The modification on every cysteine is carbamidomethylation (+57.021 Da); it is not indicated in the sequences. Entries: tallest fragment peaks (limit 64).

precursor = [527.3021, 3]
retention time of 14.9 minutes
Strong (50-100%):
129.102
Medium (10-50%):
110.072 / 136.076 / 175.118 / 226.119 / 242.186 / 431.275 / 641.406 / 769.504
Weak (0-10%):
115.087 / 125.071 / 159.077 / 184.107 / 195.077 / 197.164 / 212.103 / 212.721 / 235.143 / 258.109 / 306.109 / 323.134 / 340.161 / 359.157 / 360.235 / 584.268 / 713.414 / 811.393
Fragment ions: 175.118 y1 +R, 360.235 y3 +GK, 431.275 y4 +A, 641.406 y6 +IP, 769.504 y7 +K, 212.103 b2 +NP, 340.161 b3 +Q, 811.393 b8, 195.077 b2-NH3, 323.134 b3-NH3, 184.107 a2, 226.119 int. PAG, 258.109 int. GAE, 359.157 int. TGAE, 584.268 int. PQTGAE
Likeliest peptide: NPQTGAEIKIPAGKR
Reliability: 99%
PTMs: none | Theoretical neutral mass: 1578.8842 Da | Error: +0.2 ppm | Explained intensity: 42% | Cleavages seen: 7 of 14 | Protein match: HU family DNA-binding protein (NMQ05_17290, A0ACD4B633) | Residues the ladder does not order: N1-P2, T4-I8, I10-P11, G13-K14

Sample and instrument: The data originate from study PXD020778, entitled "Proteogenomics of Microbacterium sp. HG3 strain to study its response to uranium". The sample is from Microbacterium sp. Sample conditions: strain: HG3. The sample was digested using trypsin. The mass spectrometer was Q Exactive HF.